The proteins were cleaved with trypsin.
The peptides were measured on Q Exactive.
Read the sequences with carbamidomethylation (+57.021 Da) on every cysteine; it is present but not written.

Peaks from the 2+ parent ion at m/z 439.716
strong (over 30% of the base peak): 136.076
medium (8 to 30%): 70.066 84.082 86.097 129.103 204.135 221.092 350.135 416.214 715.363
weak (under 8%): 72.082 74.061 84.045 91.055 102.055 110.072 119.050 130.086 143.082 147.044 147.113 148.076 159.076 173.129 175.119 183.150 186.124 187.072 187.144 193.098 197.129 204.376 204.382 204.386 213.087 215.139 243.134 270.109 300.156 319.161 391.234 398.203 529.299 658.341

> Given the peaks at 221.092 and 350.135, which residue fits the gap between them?
The gap is 129.043, which matches glutamate (E), residue mass 129.043.

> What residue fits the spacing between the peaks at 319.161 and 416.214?
gap=97.053; residue=proline (P); residue mass=97.053

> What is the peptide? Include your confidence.
YGELPDGK
Assignment confidence: 0.99

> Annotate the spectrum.
y1 at 147.113, y2 at 204.135, y3 at 319.161, y4 at 416.214, y5 at 529.299, y6 at 658.341, y7 at 715.363, b2 at 221.092, b3 at 350.135, y1-H2O at 129.103, y1-NH3 at 130.086, y2-H2O at 186.124, y4-H2O at 398.203, a2 at 193.098, internal GE-CO at 159.076, internal GE at 187.072, internal PD at 213.087, internal EL-CO at 215.139, internal EL at 243.134, internal PDG at 270.109, internal GEL at 300.156, imm. P at 70.066, imm. E-H2O at 84.045, imm. K-NH3 at 84.082, imm. L/I at 86.097, imm. E at 102.055, imm. Y at 136.076